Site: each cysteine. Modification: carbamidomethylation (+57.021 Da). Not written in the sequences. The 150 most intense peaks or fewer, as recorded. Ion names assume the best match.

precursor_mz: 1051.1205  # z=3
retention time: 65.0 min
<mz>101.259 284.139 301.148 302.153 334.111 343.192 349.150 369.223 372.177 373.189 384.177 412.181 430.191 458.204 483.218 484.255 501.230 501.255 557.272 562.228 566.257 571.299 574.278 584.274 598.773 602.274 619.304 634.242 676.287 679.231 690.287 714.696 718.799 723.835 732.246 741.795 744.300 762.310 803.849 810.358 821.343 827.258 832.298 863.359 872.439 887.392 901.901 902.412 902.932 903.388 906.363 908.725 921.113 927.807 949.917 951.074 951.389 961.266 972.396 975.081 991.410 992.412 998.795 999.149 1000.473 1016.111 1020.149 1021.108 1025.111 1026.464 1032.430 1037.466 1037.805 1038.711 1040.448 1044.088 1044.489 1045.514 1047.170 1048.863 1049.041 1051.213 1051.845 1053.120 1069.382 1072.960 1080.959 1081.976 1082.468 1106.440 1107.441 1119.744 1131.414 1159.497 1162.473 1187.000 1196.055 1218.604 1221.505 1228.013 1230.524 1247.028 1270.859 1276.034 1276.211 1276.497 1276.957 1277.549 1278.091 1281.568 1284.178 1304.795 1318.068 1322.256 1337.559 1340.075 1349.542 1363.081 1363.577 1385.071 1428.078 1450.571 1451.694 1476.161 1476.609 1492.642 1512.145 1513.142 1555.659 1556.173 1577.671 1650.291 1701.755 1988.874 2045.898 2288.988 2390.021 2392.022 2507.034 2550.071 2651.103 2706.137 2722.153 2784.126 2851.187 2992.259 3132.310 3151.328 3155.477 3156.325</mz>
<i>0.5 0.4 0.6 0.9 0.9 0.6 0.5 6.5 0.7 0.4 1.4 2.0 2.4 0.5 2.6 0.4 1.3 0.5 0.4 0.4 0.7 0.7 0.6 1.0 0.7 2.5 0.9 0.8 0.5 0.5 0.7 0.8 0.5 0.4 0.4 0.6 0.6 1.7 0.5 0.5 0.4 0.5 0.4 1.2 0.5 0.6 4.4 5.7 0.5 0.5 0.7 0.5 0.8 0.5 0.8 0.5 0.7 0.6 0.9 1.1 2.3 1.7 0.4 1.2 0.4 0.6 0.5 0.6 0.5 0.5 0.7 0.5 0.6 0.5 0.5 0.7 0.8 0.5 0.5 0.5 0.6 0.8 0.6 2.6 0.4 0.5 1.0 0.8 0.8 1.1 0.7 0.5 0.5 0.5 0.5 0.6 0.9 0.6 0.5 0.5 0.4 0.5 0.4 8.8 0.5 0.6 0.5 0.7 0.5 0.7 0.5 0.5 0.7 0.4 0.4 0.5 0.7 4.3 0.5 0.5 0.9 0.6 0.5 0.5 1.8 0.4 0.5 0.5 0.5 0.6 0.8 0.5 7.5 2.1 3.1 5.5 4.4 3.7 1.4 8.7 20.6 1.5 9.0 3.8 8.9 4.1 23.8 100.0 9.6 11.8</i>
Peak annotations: 369.223 y3, 484.255 y4, 906.363 y7, 690.287 y11^2, 1476.609 y12, 1701.755 y14, 901.901 y15^2, 1988.874 y16, 1080.959 y18^2, 2288.988 y19, 2390.021 y20, 2550.071 y21, 2651.103 y22, 2722.153 y23, 2851.187 y24, 301.148 b4, 430.191 b5, 501.230 b6, 602.274 b7, 762.310 b8, 863.359 b9, 991.410 b10, 1106.440 b11, 1349.542 b13, 1450.571 b14, 2045.898 b19, 1187.000 y20-NH3^2, 412.181 b5-H2O, 483.218 b6-H2O, 584.274 b7-H2O, 744.300 b8-H2O, 574.278 a7, 3151.328 precursor, 992.412 b10 13C, 1107.441 b11 13C
Leading candidate: GTAAEATCTQDGWTPKPLCAEMMCDPPR
Confidence in the match: 99%
Elemental formula: C129H203N37O45S5 | Calculated monoisotopic mass: 3150.3337 Da | Precursor error: +1.9 ppm | Bonds covered: 17 of 27 | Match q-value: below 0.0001 | From protein: Complement factor H-like isoform X1 (LOC109046645, A0A9Q9VNF0) | Position in protein: 303-330 | Precursor neutral mass: 3150.340 Da | Order not fixed by the main ion series: G1-A4, P15-K16, L18-C19, A20-E21, M22-C24, P26-R28

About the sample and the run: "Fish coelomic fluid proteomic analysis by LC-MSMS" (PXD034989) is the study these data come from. Protein digestion was performed with trypsin. What were the spectra measured on? timsTOF Pro.